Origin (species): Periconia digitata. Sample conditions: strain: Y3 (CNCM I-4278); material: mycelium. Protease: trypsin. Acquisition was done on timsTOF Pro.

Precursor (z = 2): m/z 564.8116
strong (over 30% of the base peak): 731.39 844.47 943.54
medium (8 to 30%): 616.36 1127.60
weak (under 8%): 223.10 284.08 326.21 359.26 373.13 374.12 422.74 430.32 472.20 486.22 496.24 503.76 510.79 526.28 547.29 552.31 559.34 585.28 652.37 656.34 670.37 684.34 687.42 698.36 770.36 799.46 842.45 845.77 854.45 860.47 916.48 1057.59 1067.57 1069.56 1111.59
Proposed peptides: {"ANVLDGEAVIK": "near certain"}
PTMs: none | Elemental formula: C49H85N13O17 | Explained intensity: 77% | Bond coverage: 6 of 10 | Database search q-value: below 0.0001 | Protein's organism: Periconia digitata | Residues whose order the peaks leave open: A1-N2, E7-A8, V9-K11
Fragment matches: y3 359.26; int. DGEA 373.13; y8++ 422.74; b5-NH3 496.24; y5 559.34; y6 616.36; y7 731.39; b8 770.36; y8 844.47; y9 943.54